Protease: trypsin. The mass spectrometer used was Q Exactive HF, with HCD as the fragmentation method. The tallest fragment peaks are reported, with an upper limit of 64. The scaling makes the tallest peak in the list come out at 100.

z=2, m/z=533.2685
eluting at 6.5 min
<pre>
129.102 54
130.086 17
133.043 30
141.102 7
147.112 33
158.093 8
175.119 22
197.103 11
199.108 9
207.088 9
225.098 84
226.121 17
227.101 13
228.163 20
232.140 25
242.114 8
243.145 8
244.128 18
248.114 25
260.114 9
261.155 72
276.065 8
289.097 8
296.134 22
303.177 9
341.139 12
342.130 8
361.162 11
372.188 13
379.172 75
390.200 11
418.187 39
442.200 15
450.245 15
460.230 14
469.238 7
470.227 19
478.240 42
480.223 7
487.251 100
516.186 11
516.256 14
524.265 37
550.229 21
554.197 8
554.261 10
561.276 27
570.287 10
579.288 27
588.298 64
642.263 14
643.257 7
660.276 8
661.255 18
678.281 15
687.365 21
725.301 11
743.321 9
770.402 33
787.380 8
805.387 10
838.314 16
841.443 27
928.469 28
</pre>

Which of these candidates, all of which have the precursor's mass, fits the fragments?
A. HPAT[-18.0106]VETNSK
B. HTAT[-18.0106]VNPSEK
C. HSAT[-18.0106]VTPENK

Option: C; peptide: HSAT[-18.0106]VTPENK. b and y ions matched to peaks: 2 for A, 2 for B and 15 for C.

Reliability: strong, 90%
Identified fragments:
129.10 → y1-H2O
130.09 → y1-NH3
147.11 → y1
197.10 → a2
199.11 → TP internal
207.09 → b2-H2O
225.10 → b2
227.10 → PE internal
242.11 → SAT[-18.0106] internal
243.15 → y2-H2O
244.13 → y2-NH3
261.16 → y2
296.13 → b3
361.16 → b4-H2O
372.19 → y3-H2O
379.17 → b4
390.20 → y3
450.25 → a5
460.23 → b5-H2O
469.24 → y4-H2O
470.23 → y4-NH3
478.24 → b5
487.25 → y4
524.27 → prec-H2O(2+)
561.28 → b6-H2O
570.29 → y5-H2O
579.29 → b6
588.30 → y5
687.37 → y6
770.40 → y7
787.38 → b8-H2O
805.39 → b8
841.44 → y8
928.47 → y9